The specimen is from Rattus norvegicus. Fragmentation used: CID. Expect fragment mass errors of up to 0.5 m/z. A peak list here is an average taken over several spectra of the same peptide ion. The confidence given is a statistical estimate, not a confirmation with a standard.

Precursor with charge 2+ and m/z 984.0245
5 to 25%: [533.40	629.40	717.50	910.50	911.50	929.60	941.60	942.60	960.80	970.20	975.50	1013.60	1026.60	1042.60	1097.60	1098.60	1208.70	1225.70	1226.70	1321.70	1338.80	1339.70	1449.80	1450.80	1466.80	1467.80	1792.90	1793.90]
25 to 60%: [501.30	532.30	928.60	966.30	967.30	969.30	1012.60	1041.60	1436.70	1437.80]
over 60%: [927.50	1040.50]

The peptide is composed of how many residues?
It has 18 residues.

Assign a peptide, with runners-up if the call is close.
{"SRQEQIQAVPIANSQAAR": "almost certain, 99%"}

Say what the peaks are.
  532.30 y5
  717.50 y7
  927.50 y9
  1026.60 y10
  1097.60 y11
  1225.70 y12
  1338.80 y13
  1466.80 y14
  501.30 b4
  629.40 b5
  941.60 b8
  1040.50 b9
  1321.70 b12
  1792.90 b17
  910.50 y9-NH3
  1208.70 y12-NH3
  1449.80 y14-NH3
  1012.60 a9
  533.40 y5 isotope
  911.50 y9-NH3 isotope
  928.60 y9 isotope
  942.60 b8 isotope
  1041.60 b9 isotope
  1098.60 y11 isotope
  1226.70 y12 isotope
  1450.80 y14-NH3 isotope
  1467.80 y14 isotope
  1793.90 b17 isotope

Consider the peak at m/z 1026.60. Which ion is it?
m/z: 1026.60 | Ion: y10 | Description: the last 10 residues (VPIANSQAAR), charge 1+